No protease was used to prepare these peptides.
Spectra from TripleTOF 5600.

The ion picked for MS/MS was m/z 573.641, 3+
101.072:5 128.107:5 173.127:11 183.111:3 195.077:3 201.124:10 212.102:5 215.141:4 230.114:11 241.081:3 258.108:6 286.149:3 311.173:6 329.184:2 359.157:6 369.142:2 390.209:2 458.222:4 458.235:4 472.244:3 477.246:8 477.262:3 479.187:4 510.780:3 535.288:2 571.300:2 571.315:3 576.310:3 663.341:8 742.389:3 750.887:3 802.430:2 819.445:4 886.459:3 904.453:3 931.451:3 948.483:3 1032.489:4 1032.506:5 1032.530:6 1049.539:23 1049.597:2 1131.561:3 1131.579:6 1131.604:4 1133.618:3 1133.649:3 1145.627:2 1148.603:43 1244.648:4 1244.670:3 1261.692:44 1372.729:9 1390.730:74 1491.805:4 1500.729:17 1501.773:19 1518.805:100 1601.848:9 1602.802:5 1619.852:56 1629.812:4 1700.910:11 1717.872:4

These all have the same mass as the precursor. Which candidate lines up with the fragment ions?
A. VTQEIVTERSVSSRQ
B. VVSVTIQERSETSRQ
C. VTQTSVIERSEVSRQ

Answer: A
For the b and y ions, the match counts are 16 for A, 2 for B and 6 for C.

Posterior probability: 99%
Fragment ions: immonium Q 101.072, a2 173.127, b2-H2O 183.111, b2 201.124, int. TQ-H2O 212.102, int. TQ 230.114, int. QE 258.108, y2-NH3 286.149, b3-H2O 311.173, b3 329.184, int. TQE 359.157, y3 390.209, b4 458.222, int. TQEI 472.244, y4 477.246, b5 571.315, y5 576.310, y6 663.341, y13-H2O++ 750.887, y7-NH3 802.430, y7 819.445, y8-NH3 931.451, y8 948.483, y9-NH3 1032.506, y9 1049.539, y10-NH3 1131.579, y10 1148.603, y11-NH3 1244.670, y11 1261.692, y12-H2O 1372.729, y12 1390.730, y13-NH3 1501.773, y13 1518.805, y14-H2O 1601.848, y14-NH3 1602.802, y14 1619.852